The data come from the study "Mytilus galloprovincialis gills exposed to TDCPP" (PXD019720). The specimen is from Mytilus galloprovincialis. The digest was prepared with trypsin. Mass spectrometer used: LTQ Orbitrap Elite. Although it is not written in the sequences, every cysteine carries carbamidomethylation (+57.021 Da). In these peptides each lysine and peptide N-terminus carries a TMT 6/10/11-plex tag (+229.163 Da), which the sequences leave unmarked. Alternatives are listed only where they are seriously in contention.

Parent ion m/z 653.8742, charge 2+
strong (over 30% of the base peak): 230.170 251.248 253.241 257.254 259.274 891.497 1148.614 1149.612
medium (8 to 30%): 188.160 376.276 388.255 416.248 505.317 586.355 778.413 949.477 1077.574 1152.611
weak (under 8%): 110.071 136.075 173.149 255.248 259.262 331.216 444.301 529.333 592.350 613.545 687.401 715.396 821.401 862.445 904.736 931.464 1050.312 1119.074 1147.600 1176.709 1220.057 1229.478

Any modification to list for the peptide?
No, there is none to report.

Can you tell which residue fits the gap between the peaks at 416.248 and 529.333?
They sit 113.085 apart, and that matches leucine or isoleucine (L/I) (residue mass 113.084).

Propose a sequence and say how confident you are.
WLGESEK 0.99

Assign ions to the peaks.
y1 = 376.276 | y2 = 505.317 | y3 = 592.350 | y5 = 778.413 | y6 = 891.497 | b1 = 416.248 | b2 = 529.333 | b3 = 586.355 | b4 = 715.396 | b6 = 931.464 | a1 = 388.255 | a4 = 687.401 | tag ion = 230.170